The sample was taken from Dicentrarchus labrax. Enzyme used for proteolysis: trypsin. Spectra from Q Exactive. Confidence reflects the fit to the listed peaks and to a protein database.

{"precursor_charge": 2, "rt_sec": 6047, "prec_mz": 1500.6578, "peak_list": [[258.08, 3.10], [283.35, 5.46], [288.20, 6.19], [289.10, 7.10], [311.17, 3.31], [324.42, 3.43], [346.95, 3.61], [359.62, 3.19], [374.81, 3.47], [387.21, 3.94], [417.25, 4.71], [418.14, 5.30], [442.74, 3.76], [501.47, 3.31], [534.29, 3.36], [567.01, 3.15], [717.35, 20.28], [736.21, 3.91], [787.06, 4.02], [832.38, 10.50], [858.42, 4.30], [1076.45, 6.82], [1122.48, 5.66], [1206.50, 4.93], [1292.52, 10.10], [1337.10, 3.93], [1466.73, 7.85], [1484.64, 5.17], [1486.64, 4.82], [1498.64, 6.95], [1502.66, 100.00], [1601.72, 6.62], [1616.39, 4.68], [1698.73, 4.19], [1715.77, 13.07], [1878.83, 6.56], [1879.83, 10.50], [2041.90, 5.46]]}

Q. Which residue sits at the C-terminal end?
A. It is arginine (R).

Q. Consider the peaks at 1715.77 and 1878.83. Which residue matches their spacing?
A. That is a gap of 163.06, so it matches tyrosine (Y) (residue mass 163.06).

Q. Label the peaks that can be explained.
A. [(288.20, "y2"), (417.25, "y3"), (717.35, "y6"), (832.38, "y7"), (1076.45, "y9"), (1292.52, "y11"), (1502.66, "y13"), (1601.72, "y14"), (1715.77, "y15"), (1878.83, "y16"), (2041.90, "y17"), (387.21, "b3"), (1122.48, "b9"), (1498.64, "b12"), (1484.64, "y13-H2O"), (1698.73, "y15-NH3"), (289.10, "int. C[Carbamidomethyl]Q"), (418.14, "int. C[Carbamidomethyl]QE"), (1879.83, "y16 isotope")]

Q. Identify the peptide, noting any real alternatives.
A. LLC[Carbamidomethyl]QEEGEYYNVPISEEDDGNEELR (prob. 99%)